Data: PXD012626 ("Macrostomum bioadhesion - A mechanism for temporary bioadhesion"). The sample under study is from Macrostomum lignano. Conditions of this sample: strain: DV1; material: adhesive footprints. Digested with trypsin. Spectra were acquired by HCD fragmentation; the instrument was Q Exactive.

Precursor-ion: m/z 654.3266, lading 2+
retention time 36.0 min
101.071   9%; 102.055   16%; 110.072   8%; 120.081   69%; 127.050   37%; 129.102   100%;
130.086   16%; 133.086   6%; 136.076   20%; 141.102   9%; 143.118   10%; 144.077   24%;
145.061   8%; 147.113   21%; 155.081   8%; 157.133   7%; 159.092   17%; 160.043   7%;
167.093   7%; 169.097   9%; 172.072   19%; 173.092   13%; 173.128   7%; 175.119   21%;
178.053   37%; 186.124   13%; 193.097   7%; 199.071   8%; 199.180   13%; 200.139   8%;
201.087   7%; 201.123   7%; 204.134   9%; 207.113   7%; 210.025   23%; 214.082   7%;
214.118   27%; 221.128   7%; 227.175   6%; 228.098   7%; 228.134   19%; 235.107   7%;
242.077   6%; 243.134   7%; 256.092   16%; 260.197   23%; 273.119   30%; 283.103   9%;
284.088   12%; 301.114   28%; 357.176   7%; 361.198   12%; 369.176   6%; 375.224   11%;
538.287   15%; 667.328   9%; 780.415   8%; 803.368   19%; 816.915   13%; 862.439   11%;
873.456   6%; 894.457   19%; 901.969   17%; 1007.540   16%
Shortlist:
  (+57.02)-NELNLEYDLK (80%)
Peak identities: 129.102: y1-H2O, 273.119: a2, 301.114: b2, 144.077: a1, 260.197: y2, 147.113: y1, 136.076: immonium Y, 172.072: b1, 894.457: y7, 130.086: y1-NH3, 1007.540: y8, 102.055: immonium E, 538.287: y4, 284.088: b2-NH3, 375.224: y3, 283.103: b2-H2O, 667.328: y5, 780.415: y6, 357.176: internal-ELN